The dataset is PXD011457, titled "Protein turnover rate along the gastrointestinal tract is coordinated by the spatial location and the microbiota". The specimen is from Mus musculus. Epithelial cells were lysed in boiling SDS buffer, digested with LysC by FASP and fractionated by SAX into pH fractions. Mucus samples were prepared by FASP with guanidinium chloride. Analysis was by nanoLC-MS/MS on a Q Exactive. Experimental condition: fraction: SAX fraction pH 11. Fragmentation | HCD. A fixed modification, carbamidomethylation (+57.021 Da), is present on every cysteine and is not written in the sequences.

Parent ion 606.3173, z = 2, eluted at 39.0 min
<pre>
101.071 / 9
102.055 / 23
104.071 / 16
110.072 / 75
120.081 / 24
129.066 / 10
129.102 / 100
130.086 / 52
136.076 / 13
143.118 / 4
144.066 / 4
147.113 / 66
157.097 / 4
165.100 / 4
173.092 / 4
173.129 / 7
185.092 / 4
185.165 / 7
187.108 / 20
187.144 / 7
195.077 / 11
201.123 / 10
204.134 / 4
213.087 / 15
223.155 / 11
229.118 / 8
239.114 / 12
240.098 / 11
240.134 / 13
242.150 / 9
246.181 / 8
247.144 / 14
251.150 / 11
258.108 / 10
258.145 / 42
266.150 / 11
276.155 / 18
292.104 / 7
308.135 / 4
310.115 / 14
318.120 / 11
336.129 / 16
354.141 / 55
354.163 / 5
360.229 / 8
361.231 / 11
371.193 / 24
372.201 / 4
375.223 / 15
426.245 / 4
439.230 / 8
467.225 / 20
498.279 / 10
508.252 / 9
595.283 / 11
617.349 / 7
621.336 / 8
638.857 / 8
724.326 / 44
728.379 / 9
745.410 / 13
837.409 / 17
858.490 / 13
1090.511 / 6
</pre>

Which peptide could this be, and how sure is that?
1. DTHIQEIVEK	0.99

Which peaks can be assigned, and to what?
y1: 147.11
y2: 276.16
y3: 375.22
y5: 617.35
y6: 745.41
y7: 858.49
y8 2+: 498.28
b3: 354.14
b4: 467.23
b5: 595.28
b6: 724.33
b7: 837.41
y1-H2O: 129.10
y1-NH3: 130.09
y2-H2O: 258.15
y6-NH3: 728.38
b3-H2O: 336.13
a4: 439.23
VE-CO internal: 201.12
HI-CO internal: 223.16
VE internal: 229.12
TH internal: 239.11
QE-H2O internal: 240.10
IQ internal: 242.15
HI internal: 251.15
QE internal: 258.11
IQE internal: 371.19
HIQE internal: 508.25
imm. Q: 101.07
imm. E: 102.06
imm. H: 110.07

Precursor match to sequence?
Theoretical m/z 606.3170; mass error +0.6 ppm.